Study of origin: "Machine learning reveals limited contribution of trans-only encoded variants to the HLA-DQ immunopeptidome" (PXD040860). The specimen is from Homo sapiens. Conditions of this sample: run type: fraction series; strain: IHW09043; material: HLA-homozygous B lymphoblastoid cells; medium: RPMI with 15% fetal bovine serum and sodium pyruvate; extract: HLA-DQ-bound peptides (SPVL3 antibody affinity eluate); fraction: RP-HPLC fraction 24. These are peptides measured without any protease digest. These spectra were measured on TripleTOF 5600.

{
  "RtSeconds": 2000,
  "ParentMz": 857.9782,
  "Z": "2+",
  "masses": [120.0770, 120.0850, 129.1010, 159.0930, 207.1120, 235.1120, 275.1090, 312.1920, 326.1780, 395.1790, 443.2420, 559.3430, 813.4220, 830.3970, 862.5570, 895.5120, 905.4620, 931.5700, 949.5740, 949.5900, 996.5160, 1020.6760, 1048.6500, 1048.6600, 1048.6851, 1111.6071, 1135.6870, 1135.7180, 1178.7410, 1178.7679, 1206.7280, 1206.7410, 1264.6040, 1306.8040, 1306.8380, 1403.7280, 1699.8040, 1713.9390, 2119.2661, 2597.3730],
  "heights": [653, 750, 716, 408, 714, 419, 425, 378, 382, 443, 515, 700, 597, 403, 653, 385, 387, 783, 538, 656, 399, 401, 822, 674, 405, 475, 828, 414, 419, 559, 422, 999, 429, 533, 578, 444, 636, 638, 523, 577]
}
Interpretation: TPLLRPLASVSAQSFGA (90%)
Chemical formula: C77H127N21O23
Calculated mass: 1713.9414 Da
Backbone bonds with an ion: 6 of 16
Taxon: Homo sapiens
Residues the ladder does not order: T1-L3, L4-A8, Q13-A17
Ions assigned: 1403.7280 = y14+, 312.1920 = b3+, 862.5570 = b8+, 949.5900 = b9+, 1048.6500 = b10+, 1135.6870 = b11+, 1206.7280 = b12+, 931.5700 = b9-H2O+, 559.3430 = b11-H2O++, 1178.7410 = a12+